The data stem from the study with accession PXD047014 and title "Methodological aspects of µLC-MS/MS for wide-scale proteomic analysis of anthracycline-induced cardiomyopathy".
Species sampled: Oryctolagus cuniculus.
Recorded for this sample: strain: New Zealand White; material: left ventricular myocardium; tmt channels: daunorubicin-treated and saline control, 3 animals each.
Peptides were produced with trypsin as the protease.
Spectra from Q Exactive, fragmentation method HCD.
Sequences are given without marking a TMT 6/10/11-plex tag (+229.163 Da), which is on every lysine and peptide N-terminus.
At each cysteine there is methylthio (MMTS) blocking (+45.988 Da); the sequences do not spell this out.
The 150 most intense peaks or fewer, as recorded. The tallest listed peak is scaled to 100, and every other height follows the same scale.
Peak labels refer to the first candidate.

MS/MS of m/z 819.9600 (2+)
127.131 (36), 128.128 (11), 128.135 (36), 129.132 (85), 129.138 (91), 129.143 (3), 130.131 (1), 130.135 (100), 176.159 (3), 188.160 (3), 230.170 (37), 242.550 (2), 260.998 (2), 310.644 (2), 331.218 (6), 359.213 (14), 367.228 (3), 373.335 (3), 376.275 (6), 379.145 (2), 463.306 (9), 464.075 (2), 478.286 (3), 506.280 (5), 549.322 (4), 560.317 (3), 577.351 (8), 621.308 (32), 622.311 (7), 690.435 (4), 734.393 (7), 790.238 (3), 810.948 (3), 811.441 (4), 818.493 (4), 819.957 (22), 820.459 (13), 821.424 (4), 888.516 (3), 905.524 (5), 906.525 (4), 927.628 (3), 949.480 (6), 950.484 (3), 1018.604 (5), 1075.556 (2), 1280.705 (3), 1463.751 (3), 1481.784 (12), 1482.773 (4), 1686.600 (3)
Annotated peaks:
* 376.28 = y(1)
* 463.31 = y(2)
* 577.35 = y(3)
* 690.44 = y(4)
* 905.52 = y(6)
* 1018.60 = y(7)
* 1280.71 = y(9)
* 359.21 = b(1)
* 506.28 = b(2)
* 621.31 = b(3)
* 734.39 = b(4)
* 949.48 = b(6)
* 560.32 = y(3)-NH3
* 331.22 = a(1)
* 478.29 = a(2)
* 810.95 = parent-H2O^2
* 811.44 = parent-NH3^2
* 819.96 = parent^2
* 230.17 = whole tag
* 127.13 = tag reporter
* 128.13 = tag reporter
* 128.14 = tag reporter
* 129.13 = tag reporter
* 129.14 = tag reporter
* 129.14 = tag reporter
* 130.13 = tag reporter
* 130.14 = tag reporter
* 622.31 = b(3) 13C
* 820.46 = parent^2 13C
* 906.53 = y(6) 13C
* 950.48 = b(6) 13C
Rank 1: EFDISQLNSK
Confidence: 99%
Modified residues: only the fixed ones; Elemental formula: C67[13C]8H121N15[15N]2O23; Calculated monoisotopic mass: 1637.9030 Da; Explained intensity: 90%; Cleavages seen: 8 of 9; Species: Oryctolagus cuniculus